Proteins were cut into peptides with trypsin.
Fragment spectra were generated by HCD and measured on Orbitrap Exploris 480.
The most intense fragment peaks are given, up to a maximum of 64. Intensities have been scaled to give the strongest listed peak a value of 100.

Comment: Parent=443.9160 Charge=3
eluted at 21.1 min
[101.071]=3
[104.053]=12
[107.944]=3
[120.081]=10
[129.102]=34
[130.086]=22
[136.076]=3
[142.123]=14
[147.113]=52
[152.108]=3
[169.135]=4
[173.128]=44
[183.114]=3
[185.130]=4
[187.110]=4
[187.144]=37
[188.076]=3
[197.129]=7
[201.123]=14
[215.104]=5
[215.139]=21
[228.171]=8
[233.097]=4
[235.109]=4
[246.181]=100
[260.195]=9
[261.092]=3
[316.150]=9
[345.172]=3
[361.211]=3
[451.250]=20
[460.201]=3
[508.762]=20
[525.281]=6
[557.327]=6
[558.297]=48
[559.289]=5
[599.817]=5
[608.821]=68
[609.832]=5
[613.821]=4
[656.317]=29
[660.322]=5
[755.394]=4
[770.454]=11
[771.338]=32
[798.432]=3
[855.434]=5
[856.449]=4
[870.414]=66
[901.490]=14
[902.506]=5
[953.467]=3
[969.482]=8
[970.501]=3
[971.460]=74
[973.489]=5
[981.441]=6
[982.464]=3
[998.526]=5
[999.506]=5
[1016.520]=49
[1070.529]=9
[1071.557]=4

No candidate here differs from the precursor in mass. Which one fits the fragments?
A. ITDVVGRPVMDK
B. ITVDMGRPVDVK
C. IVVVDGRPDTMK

It's B: ITVDMGRPVDVK. Count the b and y ions that match: 6 for A, 12 for B and 3 for C.

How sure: 90%
What each peak is:
immonium M 104.053
y1-H2O 129.102
y1-NH3 130.086
y1 147.113
internal-TV-CO 173.128
internal-TV-H2O 183.114
a2 187.144
b2-H2O 197.129
internal-TV 201.123
internal-VD 215.104
b2 215.139
y2-H2O 228.171
y2 246.181
internal-TVD 316.150
internal-MGR 345.172
y3 361.211
y8++ 451.250
y9++ 508.762
y5 557.327
y10++ 558.297
y11-H2O++ 599.817
y11++ 608.821
y7 770.454
y8 901.490
y9 1016.520